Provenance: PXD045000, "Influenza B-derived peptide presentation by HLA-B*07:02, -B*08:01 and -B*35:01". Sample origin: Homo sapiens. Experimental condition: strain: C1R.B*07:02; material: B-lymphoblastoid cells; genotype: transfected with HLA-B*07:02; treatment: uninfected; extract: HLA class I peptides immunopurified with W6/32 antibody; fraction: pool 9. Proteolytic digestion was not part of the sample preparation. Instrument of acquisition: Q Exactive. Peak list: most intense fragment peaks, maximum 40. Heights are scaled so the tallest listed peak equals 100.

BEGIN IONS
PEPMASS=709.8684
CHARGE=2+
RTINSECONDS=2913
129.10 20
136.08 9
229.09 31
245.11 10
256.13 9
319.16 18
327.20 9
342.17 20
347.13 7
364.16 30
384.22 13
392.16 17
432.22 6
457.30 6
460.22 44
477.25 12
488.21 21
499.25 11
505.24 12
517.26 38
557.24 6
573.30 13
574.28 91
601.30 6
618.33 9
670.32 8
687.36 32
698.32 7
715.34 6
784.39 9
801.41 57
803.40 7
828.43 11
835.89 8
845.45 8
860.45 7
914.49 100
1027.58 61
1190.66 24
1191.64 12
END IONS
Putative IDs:
1) GGNYLLNIGPTKDG [secure]
Mods: none
Calculated mass: 1417.7201 Da
Error: +1.5 ppm
Backbone bonds with an ion: 8 of 13
Source protein: Tissue alpha-L-fucosidase (FUCA1, P04066)
Protein positions: 332-345
Neutral mass: 1417.722 Da
Annotated peaks: 136.08 = Y immonium, 229.09 = b3, 256.13 = internal-GPT, 319.16 = y3, 327.20 = internal-PTK, 364.16 = a4, 384.22 = internal-GPTK, 392.16 = b4, 477.25 = a5, 488.21 = b5-NH3, 499.25 = y5-H2O, 505.24 = b5, 517.26 = y5, 574.28 = y6, 601.30 = b6-NH3, 618.33 = b6, 687.36 = y7, 715.34 = b7-NH3, 784.39 = y8-NH3, 801.41 = y8, 845.45 = b8, 914.49 = y9, 1027.58 = y10